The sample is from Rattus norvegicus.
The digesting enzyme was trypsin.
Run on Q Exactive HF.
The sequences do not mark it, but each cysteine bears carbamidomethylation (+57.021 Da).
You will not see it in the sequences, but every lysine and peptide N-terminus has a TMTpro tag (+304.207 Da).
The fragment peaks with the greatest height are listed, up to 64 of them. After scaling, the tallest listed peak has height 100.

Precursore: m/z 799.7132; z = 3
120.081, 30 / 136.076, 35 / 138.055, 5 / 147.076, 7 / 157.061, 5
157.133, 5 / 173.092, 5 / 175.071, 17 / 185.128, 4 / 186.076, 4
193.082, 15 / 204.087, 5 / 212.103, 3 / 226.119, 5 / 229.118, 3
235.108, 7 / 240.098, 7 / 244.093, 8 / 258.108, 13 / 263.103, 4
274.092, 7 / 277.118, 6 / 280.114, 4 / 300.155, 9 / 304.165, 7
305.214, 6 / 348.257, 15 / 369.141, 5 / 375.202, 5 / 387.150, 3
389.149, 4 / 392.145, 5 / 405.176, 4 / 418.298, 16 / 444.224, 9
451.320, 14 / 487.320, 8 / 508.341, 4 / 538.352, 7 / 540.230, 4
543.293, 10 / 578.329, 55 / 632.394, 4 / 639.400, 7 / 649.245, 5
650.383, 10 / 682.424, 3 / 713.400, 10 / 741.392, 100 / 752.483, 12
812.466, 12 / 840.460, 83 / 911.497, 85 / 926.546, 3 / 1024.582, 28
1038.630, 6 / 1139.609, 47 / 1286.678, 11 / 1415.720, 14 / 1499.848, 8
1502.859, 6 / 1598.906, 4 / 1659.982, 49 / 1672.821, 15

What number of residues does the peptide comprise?
Residue count: 19.

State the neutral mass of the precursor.
2396.118 Da = 3 × (m/z − 1.00728).

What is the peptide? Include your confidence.
* LCYVALDFEQEMATAASSS (very strong, 99%)

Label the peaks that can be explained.
120.081 (imm F); 136.076 (imm Y); 157.133 (internal AL-CO); 173.092 (internal AT); 175.071 (y2-H2O); 185.128 (internal AL); 193.082 (y2); 229.118 (internal LD); 235.108 (internal DF-CO); 240.098 (internal EQ-H2O); 258.108 (internal EQ); 263.103 (internal DF); 277.118 (internal FE); 280.114 (y3); 300.155 (internal ALD); 305.214 (whole tag); 369.141 (internal EQE-H2O); 387.150 (internal EQE); 389.149 (internal QEM); 392.145 (internal DFE); 405.176 (internal FEQ); 418.298 (b1); 578.329 (b2); 713.400 (a3); 741.392 (b3); 812.466 (a4); 840.460 (b4); 911.497 (b5); 1024.582 (b6); 1139.609 (b7); 1286.678 (b8); 1415.720 (b9); 1672.821 (b11)